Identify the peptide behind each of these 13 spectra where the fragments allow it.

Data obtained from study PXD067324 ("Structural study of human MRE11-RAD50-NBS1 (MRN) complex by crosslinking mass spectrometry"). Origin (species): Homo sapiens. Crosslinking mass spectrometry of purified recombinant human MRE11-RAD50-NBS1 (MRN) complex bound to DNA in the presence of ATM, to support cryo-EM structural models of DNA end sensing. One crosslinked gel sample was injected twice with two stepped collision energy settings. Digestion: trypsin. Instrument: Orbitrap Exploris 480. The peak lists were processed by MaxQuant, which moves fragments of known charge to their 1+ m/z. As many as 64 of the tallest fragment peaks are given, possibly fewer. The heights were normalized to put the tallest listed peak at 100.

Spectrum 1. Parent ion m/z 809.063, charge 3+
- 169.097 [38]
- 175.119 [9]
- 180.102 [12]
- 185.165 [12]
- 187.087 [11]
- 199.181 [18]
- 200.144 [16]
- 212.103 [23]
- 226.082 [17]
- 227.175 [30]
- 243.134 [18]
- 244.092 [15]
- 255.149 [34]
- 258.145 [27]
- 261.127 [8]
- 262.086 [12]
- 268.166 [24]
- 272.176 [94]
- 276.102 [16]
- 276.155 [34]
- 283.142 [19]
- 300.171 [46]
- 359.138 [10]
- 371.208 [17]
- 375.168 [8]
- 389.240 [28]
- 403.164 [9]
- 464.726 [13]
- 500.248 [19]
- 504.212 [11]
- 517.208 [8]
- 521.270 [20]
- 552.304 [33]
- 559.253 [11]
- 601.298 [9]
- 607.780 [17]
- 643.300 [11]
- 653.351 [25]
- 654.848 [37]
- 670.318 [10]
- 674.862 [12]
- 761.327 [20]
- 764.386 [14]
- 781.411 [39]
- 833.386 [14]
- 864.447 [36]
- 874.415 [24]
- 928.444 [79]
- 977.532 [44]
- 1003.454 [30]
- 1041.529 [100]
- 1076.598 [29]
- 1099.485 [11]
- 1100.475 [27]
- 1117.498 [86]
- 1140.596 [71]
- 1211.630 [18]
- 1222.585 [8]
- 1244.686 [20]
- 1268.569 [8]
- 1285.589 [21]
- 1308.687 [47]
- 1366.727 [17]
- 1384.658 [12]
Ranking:
#1 WLAETC(+57.02)LENPAVIM(+15.99)QTYLEK 99%
Cleavages seen: 17 of 19 | Species: Homo sapiens
Annotated peaks: 169.097 int(PA); 212.103 int(NP); 226.082 int(EN-H2O); 243.134 int(LE); 244.092 int(EN); 258.145 y2-H2O+; 261.127 int(IM(+15.99)); 262.086 int(TC(+57.02)); 268.166 int(PAV); 272.176 a2+; 276.102 int(M(+15.99)Q); 276.155 y2+; 283.142 int(NPA); 300.171 b2+; 371.208 b3+; 375.168 int(TC(+57.02)L); 389.240 y3+; 403.164 int(C(+57.02)LE); 464.726 y7++; 500.248 b4+; 504.212 int(ETC(+57.02)L); 517.208 int(C(+57.02)LEN); 521.270 y8++; 552.304 y4+; 601.298 b5+; 653.351 y5+; 654.848 y11++; 761.327 b6+; 764.386 y6-NH3+; 781.411 y6+; 864.447 y7-CH4SO+; 874.415 b7+; 928.444 y7+; 977.532 y8-CH4SO+; 1003.454 b8+; 1041.529 y8+; 1076.598 y9-CH4SO+; 1099.485 b9-H2O+; 1100.475 b9-NH3+; 1117.498 b9+; 1140.596 y9+; 1211.630 y10+; 1244.686 y11-CH4SO+; 1268.569 b11-NH3+; 1285.589 b11+; 1308.687 y11+; 1384.658 b12+

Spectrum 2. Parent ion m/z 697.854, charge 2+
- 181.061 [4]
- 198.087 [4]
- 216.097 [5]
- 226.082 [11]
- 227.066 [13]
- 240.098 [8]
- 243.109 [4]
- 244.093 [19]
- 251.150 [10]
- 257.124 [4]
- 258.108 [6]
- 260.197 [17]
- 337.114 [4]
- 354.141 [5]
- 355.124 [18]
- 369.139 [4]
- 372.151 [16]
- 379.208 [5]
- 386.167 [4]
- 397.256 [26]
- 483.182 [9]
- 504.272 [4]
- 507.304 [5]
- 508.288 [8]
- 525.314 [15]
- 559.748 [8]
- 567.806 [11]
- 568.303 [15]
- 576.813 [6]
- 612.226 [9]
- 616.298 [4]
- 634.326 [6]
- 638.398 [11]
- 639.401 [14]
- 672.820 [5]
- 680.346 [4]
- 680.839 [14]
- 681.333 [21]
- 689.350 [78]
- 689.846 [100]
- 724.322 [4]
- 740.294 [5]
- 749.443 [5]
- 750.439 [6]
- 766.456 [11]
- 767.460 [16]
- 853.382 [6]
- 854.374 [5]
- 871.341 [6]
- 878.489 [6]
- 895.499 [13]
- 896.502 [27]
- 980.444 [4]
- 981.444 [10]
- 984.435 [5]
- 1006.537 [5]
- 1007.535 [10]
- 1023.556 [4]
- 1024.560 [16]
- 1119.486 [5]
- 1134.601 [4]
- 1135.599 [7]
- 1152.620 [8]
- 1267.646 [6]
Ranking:
#1 QDQQEQIQHLK 99%
Cleavages seen: 8 of 10 | Species: Homo sapiens
Annotated peaks: 216.097 a2+; 226.082 b2-H2O+; 227.066 b2-NH3+; 240.098 int(QE-H2O); 244.093 b2+; 251.150 int(HL); 257.124 int(QQ); 258.108 int(QE); 260.197 y2+; 354.141 b3-H2O+; 355.124 b3-NH3+; 372.151 b3+; 379.208 int(IQH); 386.167 int(QQE); 397.256 y3+; 483.182 b4-NH3+; 507.304 y4-H2O+; 508.288 y4-NH3+; 525.314 y4+; 559.748 b9-NH3++; 612.226 b5-NH3+; 638.398 y5+; 766.456 y6+; 895.499 y7+; 980.444 b8-H2O+; 1006.537 y8-NH3+; 1023.556 y8+

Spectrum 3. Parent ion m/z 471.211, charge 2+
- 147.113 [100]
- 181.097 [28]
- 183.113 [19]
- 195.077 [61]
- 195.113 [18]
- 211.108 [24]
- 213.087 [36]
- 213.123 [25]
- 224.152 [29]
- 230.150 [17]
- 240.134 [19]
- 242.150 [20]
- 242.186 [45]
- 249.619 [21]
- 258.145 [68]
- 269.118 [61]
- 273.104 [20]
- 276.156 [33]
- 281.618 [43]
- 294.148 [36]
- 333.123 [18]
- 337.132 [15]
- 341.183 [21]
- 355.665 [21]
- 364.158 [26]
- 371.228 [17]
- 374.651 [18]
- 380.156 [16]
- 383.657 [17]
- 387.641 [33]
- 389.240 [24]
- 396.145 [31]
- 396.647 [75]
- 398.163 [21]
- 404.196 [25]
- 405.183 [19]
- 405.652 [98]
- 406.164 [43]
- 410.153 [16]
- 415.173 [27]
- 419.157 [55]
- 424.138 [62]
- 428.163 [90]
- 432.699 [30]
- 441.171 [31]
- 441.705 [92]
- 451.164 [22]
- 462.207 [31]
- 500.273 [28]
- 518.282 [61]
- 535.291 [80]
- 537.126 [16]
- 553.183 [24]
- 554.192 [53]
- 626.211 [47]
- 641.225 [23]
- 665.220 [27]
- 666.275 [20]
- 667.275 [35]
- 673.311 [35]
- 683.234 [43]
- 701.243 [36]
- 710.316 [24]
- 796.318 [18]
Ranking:
#1 LKEEIEK with an iron(III) ion in place of three protons (+52.911 Da) (unlocalised) 90%
Annotated peaks: 147.113 y1+; 242.186 b2+; 258.145 y2-H2O+; 276.156 y2+; 371.228 y3-H2O+; 389.240 y3+; 396.145 a3+; 398.163 b6++; 424.138 b3+; 462.207 precursor-H2O++; 500.273 y4-H2O+; 518.282 y4+; 553.183 b4+

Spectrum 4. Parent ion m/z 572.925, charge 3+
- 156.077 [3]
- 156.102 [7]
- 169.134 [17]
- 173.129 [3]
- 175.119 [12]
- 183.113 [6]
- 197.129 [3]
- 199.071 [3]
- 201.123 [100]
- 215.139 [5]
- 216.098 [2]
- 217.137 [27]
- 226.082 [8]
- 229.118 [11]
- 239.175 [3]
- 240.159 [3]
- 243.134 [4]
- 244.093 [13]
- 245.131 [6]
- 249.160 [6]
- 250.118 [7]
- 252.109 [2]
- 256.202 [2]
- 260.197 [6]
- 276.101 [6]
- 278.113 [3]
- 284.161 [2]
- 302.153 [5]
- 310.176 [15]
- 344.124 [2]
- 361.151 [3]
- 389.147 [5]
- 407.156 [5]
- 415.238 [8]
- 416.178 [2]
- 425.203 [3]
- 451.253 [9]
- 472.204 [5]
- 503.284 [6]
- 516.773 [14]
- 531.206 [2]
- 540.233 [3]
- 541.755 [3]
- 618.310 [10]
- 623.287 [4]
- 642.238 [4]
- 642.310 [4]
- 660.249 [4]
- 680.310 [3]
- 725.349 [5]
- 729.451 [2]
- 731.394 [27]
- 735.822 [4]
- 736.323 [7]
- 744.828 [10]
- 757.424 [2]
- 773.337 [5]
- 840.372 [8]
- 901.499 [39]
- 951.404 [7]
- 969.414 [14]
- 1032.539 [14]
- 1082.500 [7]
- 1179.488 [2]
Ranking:
#1 DIENYIQ(+0.98)DGKDDYK 99%
Cleavages seen: 10 of 13 | Species: Homo sapiens
Annotated peaks: 201.123 a2+; 229.118 b2+; 310.176 y2+; 389.147 int(ENY-H2O); 407.156 int(ENY); 416.178 int(DGKD); 425.203 y3+; 472.204 b4+; 540.233 y4+; 541.755 y9++; 623.287 y10++; 680.310 y11++; 725.349 y6+; 735.822 y12-H2O++; 736.323 y12-H2O++ isotope; 744.828 y12++; 840.372 y7+; 951.404 y8-H2O+; 969.414 y8+; 1082.500 y9+

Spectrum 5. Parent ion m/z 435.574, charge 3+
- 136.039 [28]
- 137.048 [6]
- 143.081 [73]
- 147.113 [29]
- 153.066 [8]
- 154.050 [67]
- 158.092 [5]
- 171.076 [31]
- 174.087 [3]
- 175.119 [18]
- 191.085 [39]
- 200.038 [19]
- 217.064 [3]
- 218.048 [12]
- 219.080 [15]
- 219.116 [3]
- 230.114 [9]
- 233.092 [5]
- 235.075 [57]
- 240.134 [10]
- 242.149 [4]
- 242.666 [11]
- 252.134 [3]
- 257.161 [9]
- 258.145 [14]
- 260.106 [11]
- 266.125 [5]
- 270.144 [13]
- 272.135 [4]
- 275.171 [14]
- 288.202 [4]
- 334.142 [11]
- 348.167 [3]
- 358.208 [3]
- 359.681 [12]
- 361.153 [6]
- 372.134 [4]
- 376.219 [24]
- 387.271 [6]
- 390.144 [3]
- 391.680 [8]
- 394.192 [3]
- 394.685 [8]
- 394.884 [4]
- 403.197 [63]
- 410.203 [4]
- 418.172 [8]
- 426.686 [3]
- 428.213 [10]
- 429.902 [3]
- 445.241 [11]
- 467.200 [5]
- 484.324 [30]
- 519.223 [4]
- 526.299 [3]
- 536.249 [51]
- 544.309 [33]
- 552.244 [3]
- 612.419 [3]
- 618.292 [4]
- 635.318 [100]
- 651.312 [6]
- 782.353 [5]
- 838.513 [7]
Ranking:
#1 NSHQPEKPLVR 75%
Annotated peaks: 158.092 y1-NH3+; 174.087 a2+; 175.119 y1+; 242.666 y4++; 257.161 y2-NH3+; 387.271 y3+; 429.902 precursor-NH3+++; 467.200 b4+; 484.324 y4+; 612.419 y5+; 838.513 y7+

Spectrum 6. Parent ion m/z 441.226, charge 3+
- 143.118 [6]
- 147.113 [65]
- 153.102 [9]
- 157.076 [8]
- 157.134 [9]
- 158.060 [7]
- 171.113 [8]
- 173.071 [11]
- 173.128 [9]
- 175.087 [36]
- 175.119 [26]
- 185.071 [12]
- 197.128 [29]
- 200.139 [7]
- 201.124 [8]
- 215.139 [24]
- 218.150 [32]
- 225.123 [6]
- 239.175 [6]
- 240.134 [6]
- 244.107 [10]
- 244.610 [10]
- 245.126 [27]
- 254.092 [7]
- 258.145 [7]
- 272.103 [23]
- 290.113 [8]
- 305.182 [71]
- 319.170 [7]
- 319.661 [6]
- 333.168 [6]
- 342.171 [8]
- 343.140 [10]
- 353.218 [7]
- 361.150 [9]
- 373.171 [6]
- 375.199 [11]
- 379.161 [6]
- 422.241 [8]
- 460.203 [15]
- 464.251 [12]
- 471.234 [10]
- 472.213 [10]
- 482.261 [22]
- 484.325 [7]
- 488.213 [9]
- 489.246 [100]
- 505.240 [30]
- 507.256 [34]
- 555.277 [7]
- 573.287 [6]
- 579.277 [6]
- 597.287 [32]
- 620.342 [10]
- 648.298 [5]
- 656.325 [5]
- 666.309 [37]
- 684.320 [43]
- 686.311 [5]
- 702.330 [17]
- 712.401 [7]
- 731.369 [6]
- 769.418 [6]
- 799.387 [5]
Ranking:
#1 ELKEDSLW(+15.99)SAK 90%
Cleavages seen: 5 of 10 | Species: Homo sapiens
Annotated peaks: 147.113 y1+; 200.139 y2-H2O+; 201.124 y2-NH3+; 215.139 a2+; 218.150 y2+; 225.123 b2-H2O+; 240.134 int(KE-H2O); 245.126 y4-H2O++; 258.145 int(KE); 272.103 int(W(+15.99)S-H2O); 290.113 int(W(+15.99)S); 305.182 y3+; 343.140 int(W(+15.99)SA-H2O); 353.218 b3-H2O+; 361.150 int(W(+15.99)SA); 373.171 int(KED); 460.203 int(KEDS); 482.261 b4-H2O+; 489.246 y4-H2O+; 507.256 y4+; 579.277 b10-H2O++; 597.287 b5-H2O+; 620.342 y5+; 684.320 b6-H2O+; 702.330 b6+

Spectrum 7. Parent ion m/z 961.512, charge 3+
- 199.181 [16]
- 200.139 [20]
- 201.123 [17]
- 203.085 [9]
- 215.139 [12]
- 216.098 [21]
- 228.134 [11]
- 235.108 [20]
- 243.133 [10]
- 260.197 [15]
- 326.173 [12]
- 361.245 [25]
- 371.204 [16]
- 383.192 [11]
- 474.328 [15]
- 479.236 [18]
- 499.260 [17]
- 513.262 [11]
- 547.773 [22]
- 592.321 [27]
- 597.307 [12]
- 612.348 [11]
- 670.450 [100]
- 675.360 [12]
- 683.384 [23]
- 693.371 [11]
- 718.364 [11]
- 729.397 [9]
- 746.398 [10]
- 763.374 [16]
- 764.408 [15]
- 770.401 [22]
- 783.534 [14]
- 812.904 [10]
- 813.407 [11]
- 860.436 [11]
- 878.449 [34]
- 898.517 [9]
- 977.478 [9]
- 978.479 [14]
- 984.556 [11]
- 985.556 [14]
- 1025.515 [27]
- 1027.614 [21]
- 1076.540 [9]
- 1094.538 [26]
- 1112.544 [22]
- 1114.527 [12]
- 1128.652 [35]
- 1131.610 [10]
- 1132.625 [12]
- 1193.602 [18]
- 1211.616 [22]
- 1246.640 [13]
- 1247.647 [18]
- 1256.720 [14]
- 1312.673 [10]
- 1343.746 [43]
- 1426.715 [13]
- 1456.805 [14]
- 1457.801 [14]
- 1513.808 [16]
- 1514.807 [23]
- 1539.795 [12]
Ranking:
#1 NH(+57.02)AVLTANFSVTNLSQTDEIPVLTLK 40%
#2 (+57.02)-NHAVLTANFSVTNLSQTDEIPVLTLK 30%
Annotated peaks (first sequence): 200.139 int(NL-CO); 201.123 int(VT); 215.139 int(LT); 216.098 int(TN); 228.134 int(NL); 235.108 int(FS); 243.133 int(EI); 260.197 y2+; 361.245 y3+; 474.328 y4+; 479.236 b4+; 513.262 b9++; 547.773 b10-H2O++; 592.321 b5+; 597.307 b11-H2O++; 670.450 y6+; 675.360 b6-H2O+; 693.371 b6+; 746.398 b7-H2O+; 764.408 b7+; 770.401 b14++; 783.534 y7+; 860.436 b8-H2O+; 878.449 b8+; 977.478 b18-NH3++; 1025.515 b9+; 1027.614 y9+; 1094.538 b10-H2O+; 1112.544 b10+; 1128.652 y10+; 1193.602 b11-H2O+; 1211.616 b11+; 1256.720 y11+; 1312.673 b12+; 1343.746 y12+; 1426.715 b13+; 1539.795 b14+

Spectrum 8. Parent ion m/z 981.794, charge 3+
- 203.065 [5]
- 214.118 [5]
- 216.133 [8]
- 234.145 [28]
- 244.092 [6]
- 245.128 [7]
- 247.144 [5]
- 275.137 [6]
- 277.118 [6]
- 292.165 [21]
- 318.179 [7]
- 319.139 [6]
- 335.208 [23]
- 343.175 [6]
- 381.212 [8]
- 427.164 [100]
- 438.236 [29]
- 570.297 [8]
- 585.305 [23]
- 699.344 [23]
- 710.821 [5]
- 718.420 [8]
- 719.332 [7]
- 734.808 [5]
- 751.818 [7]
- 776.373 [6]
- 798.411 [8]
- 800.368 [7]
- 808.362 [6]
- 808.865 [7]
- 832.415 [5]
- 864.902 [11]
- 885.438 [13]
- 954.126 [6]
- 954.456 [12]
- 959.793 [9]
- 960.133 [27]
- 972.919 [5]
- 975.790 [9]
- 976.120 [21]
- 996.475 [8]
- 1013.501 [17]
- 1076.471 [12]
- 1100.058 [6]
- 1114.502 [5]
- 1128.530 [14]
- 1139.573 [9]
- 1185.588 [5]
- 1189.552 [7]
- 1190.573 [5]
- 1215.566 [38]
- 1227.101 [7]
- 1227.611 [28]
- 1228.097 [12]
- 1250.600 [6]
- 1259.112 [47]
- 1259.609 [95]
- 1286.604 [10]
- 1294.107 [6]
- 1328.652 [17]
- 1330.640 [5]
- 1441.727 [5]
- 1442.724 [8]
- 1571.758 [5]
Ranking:
#1 KYC(+47.98)MGDRPVQFEILSDQSVNFGFSK 85%
Cleavages seen: 14 of 24 | Species: Homo sapiens
Annotated peaks: 216.133 y2-H2O+; 234.145 y2+; 275.137 b2-NH3+; 292.165 b2+; 319.139 int(NFG); 381.212 y3+; 438.236 y4+; 585.305 y5+; 699.344 y6+; 751.818 b12++; 798.411 y7+; 808.362 b13++; 808.865 b13++ isotope; 864.902 b14++; 885.438 y8+; 975.790 precursor-H2O+++; 976.120 precursor-NH3+++; 996.475 y9-NH3+; 1013.501 y9+; 1114.502 b19-NH3++; 1128.530 y10+; 1185.588 y21++; 1215.566 y11+; 1328.652 y12+; 1441.727 y13+; 1442.724 y13+ isotope

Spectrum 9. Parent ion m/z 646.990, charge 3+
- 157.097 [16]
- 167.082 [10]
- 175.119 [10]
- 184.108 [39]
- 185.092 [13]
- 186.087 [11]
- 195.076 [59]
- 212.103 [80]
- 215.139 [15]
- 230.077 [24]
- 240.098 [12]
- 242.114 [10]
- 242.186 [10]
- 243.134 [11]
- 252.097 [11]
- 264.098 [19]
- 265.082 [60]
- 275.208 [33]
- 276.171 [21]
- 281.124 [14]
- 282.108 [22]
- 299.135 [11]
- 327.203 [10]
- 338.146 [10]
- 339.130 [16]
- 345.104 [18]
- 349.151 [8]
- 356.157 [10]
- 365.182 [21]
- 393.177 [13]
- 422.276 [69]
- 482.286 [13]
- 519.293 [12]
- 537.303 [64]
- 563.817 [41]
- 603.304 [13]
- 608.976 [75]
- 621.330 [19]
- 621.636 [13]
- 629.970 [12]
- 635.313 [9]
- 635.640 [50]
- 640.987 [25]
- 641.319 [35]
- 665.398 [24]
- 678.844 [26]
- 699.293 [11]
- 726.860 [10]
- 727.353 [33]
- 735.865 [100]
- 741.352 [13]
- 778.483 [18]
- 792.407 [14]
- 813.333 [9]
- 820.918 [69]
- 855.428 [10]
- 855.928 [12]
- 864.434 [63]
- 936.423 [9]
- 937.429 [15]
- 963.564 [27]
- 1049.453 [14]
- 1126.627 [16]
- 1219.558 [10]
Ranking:
#1 NPSGINDDYGQLKN(+0.98)FKK 98%
Cleavages seen: 14 of 16 | Species: Homo sapiens
Annotated peaks: 157.097 int(PS-CO); 167.082 int(PS-H2O); 184.108 a2+; 185.092 int(PS); 186.087 int(GQ); 195.076 b2-NH3+; 212.103 b2+; 230.077 int(ND); 242.114 int(PSG); 242.186 int(LK); 275.208 y2+; 276.171 int(FK); 281.124 b3-H2O+; 282.108 b3-NH3+; 299.135 b3+; 338.146 b4-H2O+; 339.130 b4-NH3+; 345.104 int(NDD); 349.151 int(YGQ); 356.157 b4+; 422.276 y3+; 482.286 y8++; 519.293 y4-H2O+; 537.303 y4+; 563.817 y9++; 608.976 y16+++; 621.330 y10++; 640.987 precursor-H2O+++; 641.319 precursor-NH3+++; 665.398 y5+; 678.844 y11++; 726.860 y12-H2O++; 727.353 y12-NH3++; 735.865 y12++; 778.483 y6+; 792.407 y13++; 813.333 b8+; 820.918 y14++; 855.428 y15-H2O++; 855.928 y15-NH3++; 864.434 y15++; 963.564 y8+; 1126.627 y9+

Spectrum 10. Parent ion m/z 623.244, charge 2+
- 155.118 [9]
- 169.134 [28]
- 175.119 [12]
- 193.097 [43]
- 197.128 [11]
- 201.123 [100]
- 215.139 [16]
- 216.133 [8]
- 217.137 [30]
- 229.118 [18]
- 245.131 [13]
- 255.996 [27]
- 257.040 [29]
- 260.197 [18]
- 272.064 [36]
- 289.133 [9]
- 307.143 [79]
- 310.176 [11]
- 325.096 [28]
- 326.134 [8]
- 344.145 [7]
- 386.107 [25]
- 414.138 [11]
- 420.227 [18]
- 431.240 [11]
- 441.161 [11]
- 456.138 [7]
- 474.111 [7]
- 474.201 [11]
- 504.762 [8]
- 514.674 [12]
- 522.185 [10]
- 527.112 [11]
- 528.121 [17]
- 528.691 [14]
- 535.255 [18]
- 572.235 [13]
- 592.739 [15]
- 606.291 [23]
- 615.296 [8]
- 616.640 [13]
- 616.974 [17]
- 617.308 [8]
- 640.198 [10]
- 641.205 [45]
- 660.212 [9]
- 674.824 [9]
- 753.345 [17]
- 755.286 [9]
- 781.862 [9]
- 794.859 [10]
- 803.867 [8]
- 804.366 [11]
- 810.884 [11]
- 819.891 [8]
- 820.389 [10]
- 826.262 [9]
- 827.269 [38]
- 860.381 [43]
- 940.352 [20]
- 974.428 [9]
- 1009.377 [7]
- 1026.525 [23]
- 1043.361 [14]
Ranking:
#1 LMNDIADIC(+57.02)K and an iron(III) ion in place of three protons (+52.911 Da), position not fixed by the fragments 90%
Species: Homo sapiens
Annotated peaks: 217.137 a2+; 245.131 b2+; 289.133 y2-H2O+; 307.143 y2+; 420.227 y3+; 527.112 b4+; 535.255 y4+; 606.291 y5+; 640.198 b5+; 826.262 b7+

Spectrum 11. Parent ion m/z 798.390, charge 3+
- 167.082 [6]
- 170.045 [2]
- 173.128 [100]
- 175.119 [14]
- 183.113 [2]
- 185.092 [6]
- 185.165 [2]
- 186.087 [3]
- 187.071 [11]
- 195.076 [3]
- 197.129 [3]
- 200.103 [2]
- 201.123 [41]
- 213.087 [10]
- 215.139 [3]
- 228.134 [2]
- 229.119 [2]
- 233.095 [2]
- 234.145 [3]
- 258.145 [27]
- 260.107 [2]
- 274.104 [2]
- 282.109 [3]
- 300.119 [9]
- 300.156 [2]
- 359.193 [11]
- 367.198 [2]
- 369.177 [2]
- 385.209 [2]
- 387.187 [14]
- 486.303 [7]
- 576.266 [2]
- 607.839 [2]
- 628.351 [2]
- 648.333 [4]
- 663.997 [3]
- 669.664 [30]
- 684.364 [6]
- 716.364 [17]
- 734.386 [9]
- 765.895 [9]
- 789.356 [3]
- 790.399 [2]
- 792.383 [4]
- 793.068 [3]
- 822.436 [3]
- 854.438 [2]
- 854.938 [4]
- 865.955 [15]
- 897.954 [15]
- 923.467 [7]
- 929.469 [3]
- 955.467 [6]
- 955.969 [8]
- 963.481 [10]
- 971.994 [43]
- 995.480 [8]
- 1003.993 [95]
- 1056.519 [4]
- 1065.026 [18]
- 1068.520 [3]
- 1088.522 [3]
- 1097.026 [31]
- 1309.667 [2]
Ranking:
#1 SIGEPDSLYGC(+57.02)GGGKM(+57.02)LQPITR 25%
#2 SIGEPDSLYGC(+57.02)GGGK(+57.02)MLQPITR 15%
Annotated peaks (first sequence): 173.128 a2+; 175.119 y1+; 183.113 b2-H2O+; 185.092 int(PD-CO); 187.071 int(GE); 197.129 int(IT-H2O); 201.123 b2+; 213.087 int(PD); 215.139 int(IT); 258.145 b3+; 282.109 int(PDS-H2O); 300.119 int(PDS); 300.156 int(IGE); 359.193 a4+; 369.177 b4-H2O+; 387.187 b4+; 486.303 y4+; 576.266 int(PDSLY); 607.839 y11++; 716.364 y13++; 792.383 precursor-H2O+++; 854.438 y15++; 854.938 y15++ isotope; 897.954 y16++; 955.467 y17++; 955.969 y17++ isotope; 995.480 y18-NH3++; 1003.993 y18++; 1068.520 y19++; 1097.026 y20++

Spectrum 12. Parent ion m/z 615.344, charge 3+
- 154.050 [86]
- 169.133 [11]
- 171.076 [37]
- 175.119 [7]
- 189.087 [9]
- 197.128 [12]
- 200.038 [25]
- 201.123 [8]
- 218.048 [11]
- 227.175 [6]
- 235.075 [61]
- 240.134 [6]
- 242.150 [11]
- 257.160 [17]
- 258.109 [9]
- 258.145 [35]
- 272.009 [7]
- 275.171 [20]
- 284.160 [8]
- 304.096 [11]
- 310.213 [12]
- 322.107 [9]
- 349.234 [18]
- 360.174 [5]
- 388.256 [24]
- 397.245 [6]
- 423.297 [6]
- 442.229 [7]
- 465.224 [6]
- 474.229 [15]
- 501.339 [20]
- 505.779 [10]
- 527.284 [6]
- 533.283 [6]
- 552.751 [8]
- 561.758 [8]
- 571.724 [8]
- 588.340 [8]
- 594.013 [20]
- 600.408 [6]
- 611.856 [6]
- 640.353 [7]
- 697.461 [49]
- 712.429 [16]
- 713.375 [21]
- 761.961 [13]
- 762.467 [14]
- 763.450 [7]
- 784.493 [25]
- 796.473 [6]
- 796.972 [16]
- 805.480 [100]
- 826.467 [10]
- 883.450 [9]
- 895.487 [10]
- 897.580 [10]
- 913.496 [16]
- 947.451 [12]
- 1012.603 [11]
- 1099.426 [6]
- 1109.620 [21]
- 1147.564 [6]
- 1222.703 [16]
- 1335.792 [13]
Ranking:
#1 SMSVEK(+57.02)IDISPVLLQK 35%
#2 (+57.02)-SMSVEKIDISPVLLQK 25%
#3 SM(+57.02)SVEKIDISPVLLQK 5%
#4 SMSVE(+57.02)KIDISPVLLQK 5%
Annotated peaks (first sequence): 257.160 y2-H2O+; 258.145 y2-NH3+; 275.171 y2+; 284.160 int(SPV); 310.213 int(PVL); 349.234 y6++; 360.174 b6++; 388.256 y3+; 397.245 int(ISPV); 423.297 int(PVLL); 465.224 b8-H2O++; 474.229 b8++; 501.339 y4+; 600.408 y5+; 697.461 y6+; 784.493 y7+; 897.580 y8+; 947.451 b8+; 1012.603 y9+; 1147.564 b10+

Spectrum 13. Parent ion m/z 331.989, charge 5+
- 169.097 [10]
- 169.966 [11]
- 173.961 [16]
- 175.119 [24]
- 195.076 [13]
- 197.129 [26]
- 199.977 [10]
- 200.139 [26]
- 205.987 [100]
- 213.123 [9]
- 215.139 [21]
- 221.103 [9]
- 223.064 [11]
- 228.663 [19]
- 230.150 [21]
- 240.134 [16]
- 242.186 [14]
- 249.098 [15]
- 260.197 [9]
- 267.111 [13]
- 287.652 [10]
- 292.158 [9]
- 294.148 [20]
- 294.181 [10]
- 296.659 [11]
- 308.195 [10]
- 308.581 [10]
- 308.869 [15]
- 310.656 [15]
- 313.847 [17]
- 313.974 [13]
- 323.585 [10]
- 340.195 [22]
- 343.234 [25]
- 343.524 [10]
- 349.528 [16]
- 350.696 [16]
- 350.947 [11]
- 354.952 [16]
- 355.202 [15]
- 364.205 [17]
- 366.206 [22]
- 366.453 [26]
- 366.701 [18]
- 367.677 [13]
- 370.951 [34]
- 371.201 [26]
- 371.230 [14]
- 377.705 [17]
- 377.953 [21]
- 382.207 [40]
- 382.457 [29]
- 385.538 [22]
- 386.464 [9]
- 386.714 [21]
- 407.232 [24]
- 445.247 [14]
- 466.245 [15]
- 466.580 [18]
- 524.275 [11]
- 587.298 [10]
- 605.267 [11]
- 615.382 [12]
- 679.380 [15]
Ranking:
#1 LKEIEHNLSK(+57.02)IM(+15.99)K 40%
Annotated peaks: 230.150 y2-CH4SO+; 242.186 b2+; 294.148 y2+; 308.195 y5-CH4SO++; 340.195 y5++; 343.234 a3+; 371.230 b3+; 407.232 y3+; 445.247 y7-NH3++; 524.275 b9-NH3++; 615.382 y5-CH4SO+; 679.380 y5+